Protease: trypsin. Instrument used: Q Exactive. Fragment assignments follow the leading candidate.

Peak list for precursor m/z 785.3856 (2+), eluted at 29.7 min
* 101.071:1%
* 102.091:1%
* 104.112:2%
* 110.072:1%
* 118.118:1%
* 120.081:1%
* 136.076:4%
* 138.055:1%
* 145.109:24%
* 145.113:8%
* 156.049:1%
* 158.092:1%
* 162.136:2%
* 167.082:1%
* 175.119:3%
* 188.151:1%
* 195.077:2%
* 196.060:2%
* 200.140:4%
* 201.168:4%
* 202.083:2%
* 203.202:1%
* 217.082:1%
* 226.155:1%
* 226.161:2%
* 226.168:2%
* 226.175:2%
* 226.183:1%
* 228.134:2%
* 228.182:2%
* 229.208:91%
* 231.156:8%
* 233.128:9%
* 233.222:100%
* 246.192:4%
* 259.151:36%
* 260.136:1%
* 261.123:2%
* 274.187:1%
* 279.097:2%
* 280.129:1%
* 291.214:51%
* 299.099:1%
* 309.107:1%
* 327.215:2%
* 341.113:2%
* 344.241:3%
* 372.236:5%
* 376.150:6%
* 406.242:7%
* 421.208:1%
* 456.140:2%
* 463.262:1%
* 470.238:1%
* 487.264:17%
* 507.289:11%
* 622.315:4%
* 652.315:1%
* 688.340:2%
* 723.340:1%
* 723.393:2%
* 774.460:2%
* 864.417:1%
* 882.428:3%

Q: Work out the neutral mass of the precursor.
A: 1568.757 Da, where the mass equals 2 times (m/z − 1.00728).

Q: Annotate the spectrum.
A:
- imm Y, 136.076
- whole tag, 145.109
- a1+, 231.156
- b1+, 259.151
- y1-NH3+, 274.187
- y1+, 291.214
- a2+, 344.241
- b2+, 372.236
- internal-PYD, 376.150
- y2+, 406.242
- b3-NH3+, 470.238
- b3+, 487.264
- y3+, 507.289
- y4+, 622.315
- b5+, 688.340
- y6-H2O+, 864.417
- y6+, 882.428

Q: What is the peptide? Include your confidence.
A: {"(itraq4)-NIDSNPYDTDK(itraq4)": "confident, 99%"}